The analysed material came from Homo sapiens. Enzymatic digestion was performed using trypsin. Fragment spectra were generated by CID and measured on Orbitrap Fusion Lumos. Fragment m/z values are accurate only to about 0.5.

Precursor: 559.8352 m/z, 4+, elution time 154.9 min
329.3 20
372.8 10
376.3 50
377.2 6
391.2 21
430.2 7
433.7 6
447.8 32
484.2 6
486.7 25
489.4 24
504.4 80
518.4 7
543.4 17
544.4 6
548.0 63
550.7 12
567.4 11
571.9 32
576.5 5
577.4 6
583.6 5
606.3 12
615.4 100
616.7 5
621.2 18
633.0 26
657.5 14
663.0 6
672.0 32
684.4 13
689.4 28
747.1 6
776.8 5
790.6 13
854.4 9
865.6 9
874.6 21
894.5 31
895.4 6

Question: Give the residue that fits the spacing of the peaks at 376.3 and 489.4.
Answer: Observed 113.1, residue mass 113.1, matched to leucine or isoleucine (L/I).

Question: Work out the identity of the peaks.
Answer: [(376.3, "y1 +K[+229.1629]"), (489.4, "y2 +L"), (657.5, "y4 +PA"), (329.3, "y4++"), (372.8, "y5++ +S"), (430.2, "y6++ +D"), (486.7, "y7++ +L"), (571.9, "y9++ +GL"), (615.4, "y10++ +S"), (672.0, "y11++ +L"), (684.4, "b4"), (391.2, "b5++ +P"), (894.5, "b6 +L"), (447.8, "b6++"), (504.4, "b7++ +L"), (548.0, "b8++ +S"), (576.5, "b9++ +G"), (633.0, "b10++ +L"), (689.4, "b11++ +L"), (747.1, "b12++ +D"), (790.6, "b13++ +S"), (874.6, "b15++ +PA"), (663.0, "y11-H2O++"), (567.4, "b9-H2O++"), (865.6, "b15-H2O++"), (543.4, "y8++ or y3-NH3"), (377.2, "y1 iso1"), (895.4, "b6 iso1")]

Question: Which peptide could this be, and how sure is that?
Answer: [+229.1629]-LPEDPLLSGLLDSPALK[+229.1629]
Match confidence: 99%

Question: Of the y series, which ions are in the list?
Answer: y1, y2, y4, y5, y6, y7, y9, y10 and y11.